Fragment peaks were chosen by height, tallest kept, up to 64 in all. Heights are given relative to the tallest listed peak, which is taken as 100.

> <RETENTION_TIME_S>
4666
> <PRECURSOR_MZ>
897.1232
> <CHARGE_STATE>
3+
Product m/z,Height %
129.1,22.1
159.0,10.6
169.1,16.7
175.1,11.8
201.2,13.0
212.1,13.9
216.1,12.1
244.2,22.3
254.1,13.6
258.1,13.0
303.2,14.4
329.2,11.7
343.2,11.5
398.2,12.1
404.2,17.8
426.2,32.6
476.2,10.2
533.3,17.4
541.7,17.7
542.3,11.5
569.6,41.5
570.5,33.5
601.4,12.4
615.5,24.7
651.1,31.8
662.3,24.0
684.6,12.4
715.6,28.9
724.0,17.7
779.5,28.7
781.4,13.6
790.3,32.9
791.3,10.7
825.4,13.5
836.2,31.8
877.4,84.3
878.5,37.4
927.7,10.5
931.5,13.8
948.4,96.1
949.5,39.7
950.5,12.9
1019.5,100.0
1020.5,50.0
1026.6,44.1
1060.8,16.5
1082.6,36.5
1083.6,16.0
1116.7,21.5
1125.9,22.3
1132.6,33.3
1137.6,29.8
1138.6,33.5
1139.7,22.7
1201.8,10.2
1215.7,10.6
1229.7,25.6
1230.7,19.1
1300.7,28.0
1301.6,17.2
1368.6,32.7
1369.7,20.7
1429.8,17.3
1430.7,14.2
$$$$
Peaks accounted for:
159.0  b2
175.1  y1
244.2  a3
254.1  b3-H2O
303.2  y2
343.2  b4
404.2  y3
533.3  y4
615.5  b11++
651.1  b12++
662.3  y5
715.6  b13++
779.5  b14++
790.3  y6
791.3  y6 iso1
825.4  b8
836.2  b15++
877.4  y7
878.5  y7 iso1
931.5  y8-NH3
948.4  y8
949.5  y8 iso1
1019.5  y9
1020.5  y9 iso1
1060.8  y18++
1082.6  b10
1083.6  b10 iso1
1132.6  y10
1229.7  b11
1230.7  b11 iso1
1300.7  b12 or y23-H2O++
1429.8  b13
1430.7  b13 iso1
Peptide: ASLAQVVRQEFAEQLAASQEETQR
Conf.: 99%
Other candidates: nothing close
PTMs: none
Matched intensity: 62%
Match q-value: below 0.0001
Neutral mass: 2688.348 Da
Order not shown by the fragments: A1-S2, L3-A4, Q5-V6, V7-R8, Q9-E10

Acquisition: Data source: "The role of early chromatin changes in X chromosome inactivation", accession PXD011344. Source species: Mus musculus. Recorded for this sample: strain: TX1072 female embryonic stem cell line or derived clone; material: embryonic stem cell nuclear extract; extract: anti-FLAG immunoprecipitation, on-bead digest. Protease used: trypsin. The fragmentation method was HCD, and the measurements were made on Orbitrap Fusion. Low-resolution MS/MS; allow 0.5 m/z on fragment masses.